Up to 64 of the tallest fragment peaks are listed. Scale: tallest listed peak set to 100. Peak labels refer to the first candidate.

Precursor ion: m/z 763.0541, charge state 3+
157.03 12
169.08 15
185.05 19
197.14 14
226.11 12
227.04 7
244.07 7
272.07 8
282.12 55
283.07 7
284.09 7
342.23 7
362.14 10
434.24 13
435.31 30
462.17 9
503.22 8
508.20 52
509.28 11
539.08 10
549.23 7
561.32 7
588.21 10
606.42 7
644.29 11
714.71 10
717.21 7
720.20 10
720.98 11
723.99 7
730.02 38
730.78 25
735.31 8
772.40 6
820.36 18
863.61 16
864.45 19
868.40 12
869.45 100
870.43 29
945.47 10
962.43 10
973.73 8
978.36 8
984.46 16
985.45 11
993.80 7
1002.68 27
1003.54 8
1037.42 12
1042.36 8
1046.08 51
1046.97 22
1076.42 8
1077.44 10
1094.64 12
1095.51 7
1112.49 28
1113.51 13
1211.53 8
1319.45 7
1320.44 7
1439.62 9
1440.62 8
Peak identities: 185.05: y1 +R(+10), 282.12: y2 +P, 508.20: y4 +PE, 644.29: y5 +K(+8), 772.40: y6 +Q, 869.45: y7 +P, 435.31: y7 2+, 984.46: y8 +D, 1112.49: y9 +Q, 1211.53: y10 +V, 606.42: y10 2+, 1439.62: y12 +NN, 720.20: y12 2+, 945.47: y16 2+, 973.73: y17 2+ +G, 1002.68: y18 2+ +G, 1046.08: y19 2+ +S, 1094.64: y20 2+ +P, 730.02: y20 3+, 197.14: b2 +VP, 284.09: b3 +S, 561.32: b6 +GGY, 735.31: b8 +SS, 962.43: b10 +IN, 1076.42: b11 +N, 539.08: b11 2+, 588.21: b12 2+ +V, 717.21: b8-H2O, 169.08: a2, 820.36: y14 2+ or a9, 1037.42: y19-NH3 2+ or y19-H2O 2+, 509.28: y4 isotope, 870.43: y7 isotope, 985.45: y8 isotope, 1113.51: y9 isotope, 1440.62: y12 isotope
First choice: VPSGGYSSINNVQDPQK(+8)PEPR(+10) (confident, 99%)
Molecular formula: C85[13C]12H153N23[15N]6O34
Mass error: +2.0 ppm
Share of listed intensity explained: 71%
Cleavages seen: 18 of 20
Protein: Endoplasmic reticulum mannosyl-oligosaccharide 1,2-alpha-mannosidase (MAN1B1, Q9UKM7)
Position in protein: 633-653
Species: Homo sapiens
Measured neutral mass: 2286.140 Da
Order not fixed by the main ion series: P18-E19

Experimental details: The sample under study is from Homo sapiens. Instrument of acquisition: Orbitrap Fusion. Expect fragment mass errors of up to 0.5 m/z.